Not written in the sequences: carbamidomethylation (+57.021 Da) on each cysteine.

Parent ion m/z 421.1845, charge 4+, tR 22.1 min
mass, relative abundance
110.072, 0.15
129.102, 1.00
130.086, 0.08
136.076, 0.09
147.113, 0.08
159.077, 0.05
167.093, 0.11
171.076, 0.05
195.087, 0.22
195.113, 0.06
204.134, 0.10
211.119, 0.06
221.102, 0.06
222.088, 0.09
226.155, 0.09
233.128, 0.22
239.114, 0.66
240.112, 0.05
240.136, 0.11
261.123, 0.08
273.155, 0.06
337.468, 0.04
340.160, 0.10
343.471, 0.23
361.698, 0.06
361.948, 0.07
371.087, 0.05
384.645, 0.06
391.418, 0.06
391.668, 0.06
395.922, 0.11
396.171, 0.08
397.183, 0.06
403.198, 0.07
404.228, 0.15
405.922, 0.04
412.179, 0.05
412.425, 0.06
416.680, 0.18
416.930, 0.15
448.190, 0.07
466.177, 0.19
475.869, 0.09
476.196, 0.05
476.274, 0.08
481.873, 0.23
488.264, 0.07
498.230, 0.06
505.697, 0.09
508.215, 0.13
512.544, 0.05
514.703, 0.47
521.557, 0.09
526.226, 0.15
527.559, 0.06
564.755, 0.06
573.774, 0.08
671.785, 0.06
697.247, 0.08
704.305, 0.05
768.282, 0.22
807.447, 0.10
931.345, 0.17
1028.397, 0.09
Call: THTGEKPYGCSECR (near certain)
Mods: only the fixed ones; From protein: Zinc finger protein 84 (ZNF84, P51523); Location: 676-689
Ions assigned: 110.072 is Imm-H | 136.076 is Imm-Y | 159.077 is int TG | 211.119 is a2 | 221.102 is b2-18 | 226.155 is int KP | 233.128 is int PY-28 | 239.114 is b2 | 261.123 is int PY | 340.160 is b3 | 384.645 is y6^2+ | 395.922 is y13^4+ | 396.171 is y13^4+ M+1 | 397.183 is b4 | 416.680 is parent-18^4+ | 416.930 is parent-17^4+ | 448.190 is y11^3+ | 466.177 is y7^2+ | 481.873 is y12^3+ | 498.230 is a5 | 505.697 is y8-18^2+ | 508.215 is b5-18 | 514.703 is y8^2+ | 526.226 is b5 | 527.559 is y13^3+ | 671.785 is y11^2+ | 768.282 is y6 | 931.345 is y7 | 1028.397 is y8

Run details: Source organism: Homo sapiens. Protein cleavage by trypsin. Acquired with HCD fragmentation.